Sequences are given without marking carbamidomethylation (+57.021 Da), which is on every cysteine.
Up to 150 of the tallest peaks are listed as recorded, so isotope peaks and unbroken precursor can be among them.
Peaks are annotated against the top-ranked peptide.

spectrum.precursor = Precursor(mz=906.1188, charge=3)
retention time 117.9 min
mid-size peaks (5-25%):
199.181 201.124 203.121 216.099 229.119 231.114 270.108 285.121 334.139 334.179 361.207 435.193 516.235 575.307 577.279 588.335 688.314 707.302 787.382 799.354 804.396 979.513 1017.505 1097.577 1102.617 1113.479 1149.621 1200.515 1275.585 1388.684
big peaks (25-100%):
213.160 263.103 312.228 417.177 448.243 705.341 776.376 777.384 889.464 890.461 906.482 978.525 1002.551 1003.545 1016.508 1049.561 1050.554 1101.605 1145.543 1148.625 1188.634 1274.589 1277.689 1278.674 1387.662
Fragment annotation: 448.243 = y4; 577.279 = y5 +E; 705.341 = y6 +Q; 776.376 = y7 +A; 889.464 = y8 +L; 1002.551 = y9 +I; 1101.605 = y10 +V; 1188.634 = y11 +S; 334.179 = b3 +LGY; 1113.479 = b9; 1200.515 = b10 +S; 688.314 = y6-NH3; 707.302 = b6-H2O; 799.354 = b14-H2O²⁺; 201.124 = SL internal; 213.160 = VI internal; 216.099 = SQ internal; 263.103 = FD internal; 777.384 = y7 isotope; 890.461 = y8 isotope; 1102.617 = y10 isotope
What it could be:
1) LGYFDEMKESLSQSVILAQETAEK (0.90)
Precursor mass error: +1.2 ppm
Explained intensity: 50%
Cleavages seen: 11 of 23
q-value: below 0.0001
Protein: DivIVA domain-containing protein (IGS65_005155, A0AAX1K0I7)
Residues: 57-80
Taxon: Streptococcus mutans
Precursor neutral mass: 2715.335 Da

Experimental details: Material from Streptococcus mutans serotype C was analysed. Experimental condition: material: cytoplasmic membrane; medium: Terleckyj defined medium; genotype: sfp deletion. The proteins had been digested by trypsin. Instrument = Q Exactive HF.